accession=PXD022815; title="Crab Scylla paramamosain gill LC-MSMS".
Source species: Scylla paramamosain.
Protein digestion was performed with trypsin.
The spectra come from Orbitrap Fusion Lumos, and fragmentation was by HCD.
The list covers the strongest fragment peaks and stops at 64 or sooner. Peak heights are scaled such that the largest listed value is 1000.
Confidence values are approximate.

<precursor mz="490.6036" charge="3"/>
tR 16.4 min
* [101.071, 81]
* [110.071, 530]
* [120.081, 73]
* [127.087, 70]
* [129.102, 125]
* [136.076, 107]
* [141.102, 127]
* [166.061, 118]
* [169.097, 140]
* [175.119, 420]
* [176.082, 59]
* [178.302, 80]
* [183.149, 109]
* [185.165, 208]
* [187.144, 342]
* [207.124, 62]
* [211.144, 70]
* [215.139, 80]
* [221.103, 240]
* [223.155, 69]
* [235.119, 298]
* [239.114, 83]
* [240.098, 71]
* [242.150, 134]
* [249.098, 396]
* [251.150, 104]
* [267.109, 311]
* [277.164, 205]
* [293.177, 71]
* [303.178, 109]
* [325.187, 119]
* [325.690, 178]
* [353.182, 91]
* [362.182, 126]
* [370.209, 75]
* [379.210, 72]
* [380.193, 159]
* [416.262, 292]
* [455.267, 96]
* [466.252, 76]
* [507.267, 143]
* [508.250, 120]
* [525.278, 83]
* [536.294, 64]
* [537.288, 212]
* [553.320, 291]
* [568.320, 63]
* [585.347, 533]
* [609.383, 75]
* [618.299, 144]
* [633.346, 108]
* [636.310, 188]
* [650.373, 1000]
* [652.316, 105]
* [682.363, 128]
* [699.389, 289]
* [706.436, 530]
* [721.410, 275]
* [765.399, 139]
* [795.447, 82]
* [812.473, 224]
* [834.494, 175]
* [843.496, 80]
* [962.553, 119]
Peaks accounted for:
175.119  y(1)
303.178  y(2)
416.262  y(3)
553.320  y(4)
277.164  y(4)^2
650.373  y(5)
325.690  y(5)^2
721.410  y(6)
834.494  y(7)
962.553  y(8)
267.109  b(2)
380.193  b(3)
508.250  b(4)
636.310  b(5)
536.294  y(4)-NH3
633.346  y(5)-NH3
249.098  b(2)-H2O
362.182  b(3)-H2O
618.299  b(5)-H2O
239.114  a(2)
141.102  int(AP-CO)
169.097  int(AP)
207.124  int(PH-CO)
223.155  int(HL-CO)
235.119  int(PH)
242.150  int(LQ)
251.150  int(HL)
370.209  int(LQQ)
379.210  int(HLQ)
507.267  int(HLQQ)
101.071  imm. Q
110.071  imm. H
Match: EHLQQLAPHLQR
Reliability: confident, 99%
Modifications: none | Elemental formula: C64H104N22O18 | Precursor mass error: -0.6 ppm | Share of listed intensity explained: 58% | Bonds covered: 10 of 11 | Species: Scylla paramamosain | Order not shown by the fragments: E1-H2